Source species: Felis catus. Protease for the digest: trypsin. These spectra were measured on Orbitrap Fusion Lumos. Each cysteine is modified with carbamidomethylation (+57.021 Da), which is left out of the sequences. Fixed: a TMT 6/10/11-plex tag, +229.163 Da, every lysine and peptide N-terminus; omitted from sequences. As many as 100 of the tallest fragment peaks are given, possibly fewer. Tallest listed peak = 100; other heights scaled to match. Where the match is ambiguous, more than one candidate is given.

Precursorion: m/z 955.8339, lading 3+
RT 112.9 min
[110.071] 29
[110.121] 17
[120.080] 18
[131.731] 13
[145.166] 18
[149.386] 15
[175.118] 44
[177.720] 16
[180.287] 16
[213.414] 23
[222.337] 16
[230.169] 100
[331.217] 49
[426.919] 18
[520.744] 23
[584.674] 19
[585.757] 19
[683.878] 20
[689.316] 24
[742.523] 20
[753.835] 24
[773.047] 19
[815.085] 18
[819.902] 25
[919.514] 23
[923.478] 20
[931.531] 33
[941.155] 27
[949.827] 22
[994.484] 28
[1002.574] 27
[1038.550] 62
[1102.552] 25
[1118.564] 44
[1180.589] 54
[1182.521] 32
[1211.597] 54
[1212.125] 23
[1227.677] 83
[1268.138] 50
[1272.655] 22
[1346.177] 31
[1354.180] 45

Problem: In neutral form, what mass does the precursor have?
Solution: From (m/z − 1.00728) × 3 we get 2864.480 Da.

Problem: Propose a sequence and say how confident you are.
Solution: TLGECGFTSQTARPQAPATVGLAFR, confident

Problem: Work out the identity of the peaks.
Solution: 175.118 (y(1)), 931.531 (y(9)), 1002.574 (y(10)), 1227.677 (y(12)), 1038.550 (y(20)++), 1118.564 (y(21)++), 1211.597 (y(23)++), 1268.138 (y(24)++), 331.217 (b(1)), 994.484 (b(7)), 819.902 (b(13)++), 1102.552 (b(19)++), 1180.589 (b(21)++), 1272.655 (b(23)++), 1346.177 (b(24)++), 683.878 (y(13)-NH3++), 949.827 (prec-H2O+++), 120.080 (immonium F), 230.169 (tag ion)

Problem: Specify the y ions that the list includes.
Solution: y1, y9, y10, y12, y20, y21, y23 and y24.